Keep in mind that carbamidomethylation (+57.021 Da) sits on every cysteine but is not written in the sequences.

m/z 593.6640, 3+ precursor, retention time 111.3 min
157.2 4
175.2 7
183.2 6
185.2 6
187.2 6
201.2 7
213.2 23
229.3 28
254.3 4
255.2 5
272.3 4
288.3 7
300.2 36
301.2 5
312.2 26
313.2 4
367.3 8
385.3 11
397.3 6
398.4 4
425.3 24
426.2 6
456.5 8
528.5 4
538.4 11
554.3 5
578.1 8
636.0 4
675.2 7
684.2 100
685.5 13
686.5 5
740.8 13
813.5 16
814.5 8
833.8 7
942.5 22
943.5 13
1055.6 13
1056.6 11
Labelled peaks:
175.2 y1+ +R
288.3 y2+ +L
425.3 y3+ +H
213.2 y3++
538.4 y4+ +I
685.5 y5+ +F
813.5 y6+ +Q
942.5 y7+ +E
1055.6 y8+ +L
528.5 y8++
578.1 y9++ +V
684.2 y11++ +PD
456.5 y11+++
740.8 y12++ +L
833.8 y14++ +N[Deamidated]A
229.3 b2+ +LN[Deamidated]
300.2 b3+ +A
157.2 y1-H2O+
201.2 a2+
272.3 a3+
385.3 a4+
426.2 y3+ isotope
686.5 y5+ isotope
814.5 y6+ isotope
943.5 y7+ isotope
1056.6 y8+ isotope
Call: LN[Deamidated]ALPDVLEQFIHLR
Confidence: confident
Calculated monoisotopic mass: 1777.9727 Da; Error: -1.4 ppm; Matched intensity: 81%; Cleavages seen: 13 of 14; Neutral mass: 1777.970 Da; Residues whose order the peaks leave open: P5-D6

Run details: Sample details: organism: Salmonella enterica serovar Typhimurium; material: cells; medium: M9CA medium with glucose. Protease: trypsin. The instrument in this experiment was Orbitrap Fusion Lumos. Fragments were measured at unit resolution, so match them within 0.5 m/z.